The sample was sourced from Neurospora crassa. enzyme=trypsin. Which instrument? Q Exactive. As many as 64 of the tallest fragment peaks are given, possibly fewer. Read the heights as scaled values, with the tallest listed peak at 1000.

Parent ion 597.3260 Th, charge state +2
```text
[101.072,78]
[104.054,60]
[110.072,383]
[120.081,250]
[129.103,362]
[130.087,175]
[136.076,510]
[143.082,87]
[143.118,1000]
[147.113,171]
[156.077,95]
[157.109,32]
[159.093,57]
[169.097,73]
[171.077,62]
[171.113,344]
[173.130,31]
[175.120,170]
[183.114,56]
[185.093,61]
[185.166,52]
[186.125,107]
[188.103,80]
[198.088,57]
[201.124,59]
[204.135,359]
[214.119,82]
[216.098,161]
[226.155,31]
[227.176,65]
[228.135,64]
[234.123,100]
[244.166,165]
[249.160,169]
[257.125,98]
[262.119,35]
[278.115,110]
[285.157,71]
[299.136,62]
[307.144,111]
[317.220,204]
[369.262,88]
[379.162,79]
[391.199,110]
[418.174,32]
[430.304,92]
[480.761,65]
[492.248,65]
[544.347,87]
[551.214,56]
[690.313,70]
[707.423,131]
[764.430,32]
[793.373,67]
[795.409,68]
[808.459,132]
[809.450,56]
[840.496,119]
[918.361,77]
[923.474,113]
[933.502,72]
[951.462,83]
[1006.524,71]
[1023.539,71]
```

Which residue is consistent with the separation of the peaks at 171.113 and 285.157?
The gap comes to 114.044. The residue that fits is asparagine (N), residue mass 114.043.

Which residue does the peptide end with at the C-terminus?
The residue is lysine (K).

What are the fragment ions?
y1 +K 147.113, y2 +G 204.135, y3 +L 317.220, y4 +L 430.304, y5 +N 544.347, y7 +TY 808.459, b2 +AV 171.113, b3 +N 285.157, y1-H2O 129.103, y1-NH3 130.087, y2-H2O 186.125, y9-NH3 1006.524, a2 143.118, internal NT-CO 188.103, internal NT-H2O 198.088, internal VN 214.119, internal NT 216.098, internal LL 227.176, internal NL 228.135, internal YN 278.115, internal TYN 379.162, internal YNL 391.199, internal TYNL 492.248, immonium Y 136.076

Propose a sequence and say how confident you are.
{"AVNTTYNLLGK": 0.90}